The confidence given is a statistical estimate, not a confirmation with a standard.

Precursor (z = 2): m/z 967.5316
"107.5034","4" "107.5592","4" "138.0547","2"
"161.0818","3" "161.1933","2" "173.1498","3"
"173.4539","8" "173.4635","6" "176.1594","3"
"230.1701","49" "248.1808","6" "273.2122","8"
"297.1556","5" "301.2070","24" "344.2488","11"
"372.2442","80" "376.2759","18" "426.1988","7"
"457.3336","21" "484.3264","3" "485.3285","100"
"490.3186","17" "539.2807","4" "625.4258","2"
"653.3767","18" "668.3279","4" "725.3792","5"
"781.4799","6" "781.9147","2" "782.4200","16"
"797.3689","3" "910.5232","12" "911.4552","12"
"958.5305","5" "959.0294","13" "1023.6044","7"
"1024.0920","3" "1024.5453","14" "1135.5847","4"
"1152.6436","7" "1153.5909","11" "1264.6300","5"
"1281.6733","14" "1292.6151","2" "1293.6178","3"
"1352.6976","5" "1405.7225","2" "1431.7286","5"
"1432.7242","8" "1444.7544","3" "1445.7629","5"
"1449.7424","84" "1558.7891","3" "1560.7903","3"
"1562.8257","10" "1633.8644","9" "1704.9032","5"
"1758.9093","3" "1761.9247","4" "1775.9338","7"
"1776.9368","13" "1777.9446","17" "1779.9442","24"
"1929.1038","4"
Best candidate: (tmt)-AALPAQELEEYNK(tmt), probability 0.99
Modified residues: a TMT 6/10/11-plex tag on the N-terminus and a TMT 6/10/11-plex tag on K13 | Calculated mass: 1933.0562 Da | Error: -3.9 ppm | Intensity explained: 82% | Backbone bonds with an ion: 11 of 12 | Organism: Homo sapiens | Precursor neutral mass: 1933.049 Da | Residues whose order the peaks leave open: A5-Q6
Assignments: 230.1701 -> intact tag, 273.2122 -> a1, 297.1556 -> int(PAQ), 301.2070 -> b1, 344.2488 -> a2, 372.2442 -> b2, 376.2759 -> y1, 426.1988 -> int(PAQE), 457.3336 -> a3, 485.3285 -> b3, 490.3186 -> y2, 539.2807 -> int(PAQEL), 653.3767 -> y3, 668.3279 -> y9-NH3++, 725.3792 -> y10++, 781.4799 -> b6, 781.9147 -> y11++, 782.4200 -> y4, 910.5232 -> b7, 911.4552 -> y5, 958.5305 -> parent-H2O++, 959.0294 -> parent-NH3++, 1023.6044 -> b8, 1024.5453 -> y6, 1135.5847 -> y7-H2O, 1152.6436 -> b9, 1153.5909 -> y7, 1264.6300 -> y8-NH3, 1281.6733 -> b10, 1352.6976 -> y9, 1431.7286 -> y10-H2O, 1432.7242 -> y10-NH3, 1444.7544 -> b11, 1445.7629 -> b11 iso1, 1449.7424 -> y10, 1558.7891 -> b12, 1562.8257 -> y11, 1633.8644 -> y12

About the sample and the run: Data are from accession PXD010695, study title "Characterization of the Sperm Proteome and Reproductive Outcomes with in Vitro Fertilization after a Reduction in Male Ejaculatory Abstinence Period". The sample under study is from Homo sapiens. Experimental condition: material: sperm from semen; clinical group: normal. Cleaved with trypsin. Setup: Orbitrap Fusion, HCD.